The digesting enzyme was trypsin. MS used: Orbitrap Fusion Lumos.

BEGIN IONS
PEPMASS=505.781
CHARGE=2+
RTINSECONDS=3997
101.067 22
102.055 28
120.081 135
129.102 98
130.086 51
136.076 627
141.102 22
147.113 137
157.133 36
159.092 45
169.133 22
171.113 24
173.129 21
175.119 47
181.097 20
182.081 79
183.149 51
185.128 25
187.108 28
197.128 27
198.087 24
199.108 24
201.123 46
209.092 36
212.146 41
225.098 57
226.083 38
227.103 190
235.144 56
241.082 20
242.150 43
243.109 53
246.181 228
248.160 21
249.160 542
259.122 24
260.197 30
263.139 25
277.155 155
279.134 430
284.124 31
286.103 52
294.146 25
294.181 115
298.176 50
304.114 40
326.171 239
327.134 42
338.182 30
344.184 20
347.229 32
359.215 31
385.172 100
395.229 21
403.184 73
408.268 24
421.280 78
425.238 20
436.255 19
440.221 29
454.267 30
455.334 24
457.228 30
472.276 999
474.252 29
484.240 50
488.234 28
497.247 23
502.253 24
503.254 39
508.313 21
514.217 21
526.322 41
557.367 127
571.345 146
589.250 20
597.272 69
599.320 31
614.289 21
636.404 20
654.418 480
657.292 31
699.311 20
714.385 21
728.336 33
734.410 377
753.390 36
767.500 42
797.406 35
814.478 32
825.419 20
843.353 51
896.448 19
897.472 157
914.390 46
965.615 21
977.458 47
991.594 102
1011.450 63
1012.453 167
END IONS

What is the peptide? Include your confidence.
LYYVPEVK
ID confidence: firm, 99%

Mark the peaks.
147.113 -> y1, 246.181 -> y2, 472.276 -> y4, 571.345 -> y5, 734.410 -> y6, 897.472 -> y7, 277.155 -> b2, 440.221 -> b3, 129.102 -> y1-H2O, 130.086 -> y1-NH3, 454.267 -> y4-H2O, 249.160 -> a2, 169.133 -> int VP-CO, 197.128 -> int VP, 199.108 -> int PE-CO, 209.092 -> int PE-H2O, 227.103 -> int PE, 235.144 -> int YV-CO, 263.139 -> int YV, 326.171 -> int VPE, 327.134 -> int YY, 425.238 -> int VPEV, 102.055 -> imm. E, 136.076 -> imm. Y

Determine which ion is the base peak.
m/z 472.276, ion y4, the last 4 residues (PEVK), charge 1+.

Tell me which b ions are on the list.
b2 and b3.

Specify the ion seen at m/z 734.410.
Ion y6 is the peak at m/z 734.410: the last 6 residues (YVPEVK), charge 1+.